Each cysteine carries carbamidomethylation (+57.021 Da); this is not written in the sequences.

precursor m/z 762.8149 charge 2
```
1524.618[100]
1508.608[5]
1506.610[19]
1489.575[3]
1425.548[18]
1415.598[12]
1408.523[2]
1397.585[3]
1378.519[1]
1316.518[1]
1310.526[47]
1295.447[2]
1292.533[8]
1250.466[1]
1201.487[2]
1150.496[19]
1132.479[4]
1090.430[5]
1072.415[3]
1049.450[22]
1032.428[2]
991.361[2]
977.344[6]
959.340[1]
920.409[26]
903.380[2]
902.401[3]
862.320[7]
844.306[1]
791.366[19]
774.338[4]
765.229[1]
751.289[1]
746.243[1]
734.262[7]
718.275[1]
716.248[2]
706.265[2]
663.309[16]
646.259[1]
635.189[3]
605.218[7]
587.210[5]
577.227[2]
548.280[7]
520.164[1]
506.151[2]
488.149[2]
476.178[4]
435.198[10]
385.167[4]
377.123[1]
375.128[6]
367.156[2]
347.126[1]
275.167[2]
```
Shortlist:
#1 VDCTEEQDLCQK (secure, 99%)
Chemical formula: C59H97N17O26S2
Precursor error: -5.2 ppm
Backbone bonds with an ion: 11 of 11
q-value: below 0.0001
Protein: Protein disulfide-isomerase (PDIGIT_LOCUS11602, A0A9W4UND8)
Location: 74-85
Identified fragments: 275.167 -> y(2), 435.198 -> y(3), 548.280 -> y(4), 663.309 -> y(5), 791.366 -> y(6), 920.409 -> y(7), 1049.450 -> y(8), 1150.496 -> y(9), 1310.526 -> y(10), 1425.548 -> y(11), 375.128 -> b(3), 476.178 -> b(4), 605.218 -> b(5), 734.262 -> b(6), 862.320 -> b(7), 977.344 -> b(8), 1090.430 -> b(9), 1250.466 -> b(10), 1378.519 -> b(11), 774.338 -> y(6)-NH3, 902.401 -> y(7)-H2O, 903.380 -> y(7)-NH3, 1032.428 -> y(8)-NH3, 1132.479 -> y(9)-H2O, 1408.523 -> y(11)-NH3, 587.210 -> b(5)-H2O, 716.248 -> b(6)-H2O, 844.306 -> b(7)-H2O, 959.340 -> b(8)-H2O, 1072.415 -> b(9)-H2O, 577.227 -> a(5), 706.265 -> a(6), 1524.618 -> parent, 506.151 -> internal-DCTE, 520.164 -> internal-CTEE

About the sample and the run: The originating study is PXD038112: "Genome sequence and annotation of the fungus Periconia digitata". Sample species: Periconia digitata. Recorded for this sample: strain: Y3 (CNCM I-4278); material: mycelium. Digested with trypsin. The data come from timsTOF Pro.